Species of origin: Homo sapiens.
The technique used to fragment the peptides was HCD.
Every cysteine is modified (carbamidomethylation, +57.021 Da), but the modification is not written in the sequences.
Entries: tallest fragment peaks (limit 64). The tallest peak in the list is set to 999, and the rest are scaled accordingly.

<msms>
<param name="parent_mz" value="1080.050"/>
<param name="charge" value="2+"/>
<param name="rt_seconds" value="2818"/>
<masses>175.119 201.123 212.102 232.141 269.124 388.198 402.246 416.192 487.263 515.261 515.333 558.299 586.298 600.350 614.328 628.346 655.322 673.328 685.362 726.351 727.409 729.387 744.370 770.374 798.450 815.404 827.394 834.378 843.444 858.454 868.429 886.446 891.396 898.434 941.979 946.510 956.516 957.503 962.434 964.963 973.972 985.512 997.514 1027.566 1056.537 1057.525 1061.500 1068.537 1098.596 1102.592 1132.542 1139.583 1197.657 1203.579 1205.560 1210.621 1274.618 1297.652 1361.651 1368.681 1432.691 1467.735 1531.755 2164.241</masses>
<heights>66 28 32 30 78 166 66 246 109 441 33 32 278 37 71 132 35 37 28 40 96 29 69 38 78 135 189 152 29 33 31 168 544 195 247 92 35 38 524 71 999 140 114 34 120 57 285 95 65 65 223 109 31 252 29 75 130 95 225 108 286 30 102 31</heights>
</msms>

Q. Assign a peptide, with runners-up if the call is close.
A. VLPGGGFVASAAAVAGPEM[+15.9949]QTGR, 99%

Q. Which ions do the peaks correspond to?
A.
175.119	y1
212.102	int(PGG)
232.141	y2
269.124	int(PGGG)
416.192	int(PGGGF)
515.261	int(PGGGFV)
600.350	a7
628.346	b7
673.328	y6-CH4SO
727.409	b8
798.450	b9
834.378	y7
868.429	y18++
891.396	y8
898.434	y9-CH4SO
941.979	y21-CH4SO++
956.516	b11
962.434	y9
964.963	y21-H2O++
973.972	y21++
1027.566	b12
1061.500	y10
1068.537	y11-CH4SO
1098.596	b13
1132.542	y11
1139.583	y12-CH4SO
1197.657	b14
1203.579	y12
1210.621	y13-CH4SO
1274.618	y13
1297.652	y14-CH4SO
1361.651	y14
1368.681	y15-CH4SO
1432.691	y15
1531.755	y16

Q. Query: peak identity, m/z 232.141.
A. mz=232.141; ion=y2; description=the last 2 residues (GR), charge 1+